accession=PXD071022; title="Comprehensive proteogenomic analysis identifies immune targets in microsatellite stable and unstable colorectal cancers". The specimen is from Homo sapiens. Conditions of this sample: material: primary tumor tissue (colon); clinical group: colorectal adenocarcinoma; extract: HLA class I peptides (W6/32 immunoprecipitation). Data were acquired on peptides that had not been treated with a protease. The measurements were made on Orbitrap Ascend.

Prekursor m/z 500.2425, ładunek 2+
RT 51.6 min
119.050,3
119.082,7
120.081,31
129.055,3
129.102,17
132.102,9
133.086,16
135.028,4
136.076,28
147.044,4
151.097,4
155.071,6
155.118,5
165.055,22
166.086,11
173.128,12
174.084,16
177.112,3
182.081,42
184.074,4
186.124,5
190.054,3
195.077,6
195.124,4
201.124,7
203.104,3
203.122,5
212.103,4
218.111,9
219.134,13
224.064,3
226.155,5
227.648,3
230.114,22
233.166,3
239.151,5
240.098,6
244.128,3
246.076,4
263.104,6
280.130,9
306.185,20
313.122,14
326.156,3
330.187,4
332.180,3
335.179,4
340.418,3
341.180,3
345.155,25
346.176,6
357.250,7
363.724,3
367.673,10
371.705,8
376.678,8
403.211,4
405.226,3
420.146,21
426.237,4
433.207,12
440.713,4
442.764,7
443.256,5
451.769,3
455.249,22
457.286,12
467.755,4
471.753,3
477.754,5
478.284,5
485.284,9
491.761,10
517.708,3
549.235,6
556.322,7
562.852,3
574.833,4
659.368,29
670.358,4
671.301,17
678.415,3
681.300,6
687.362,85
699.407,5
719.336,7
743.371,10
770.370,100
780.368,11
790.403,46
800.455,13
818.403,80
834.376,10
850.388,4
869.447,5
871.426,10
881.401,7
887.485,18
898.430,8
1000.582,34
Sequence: TQVRAMMY
Confidence in the match: 99%
Next best: none
Formula: C42H70N12O12S2; Calculated monoisotopic mass: 998.4678 Da; Precursor mass error: +2.7 ppm; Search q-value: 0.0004; Protein: Inosine-5'-monophosphate dehydrogenase 2 (IMPDH2, P12268); Protein positions: 477-484; Taxon: Homo sapiens; Measured neutral mass: 998.470 Da; Residues the ladder does not order: none
Ion assignments:
Imm-Y 136.076
y1 182.081
b2-H2O 212.103
b2 230.114
y2 313.122
b6-H2O²⁺ 335.179
a4 457.286
b4 485.284
b5 556.322
a6 659.368
y5 671.301
b6 687.362
y6 770.370
a7 790.403
b7 818.403
y7-NH3 881.401
y7 898.430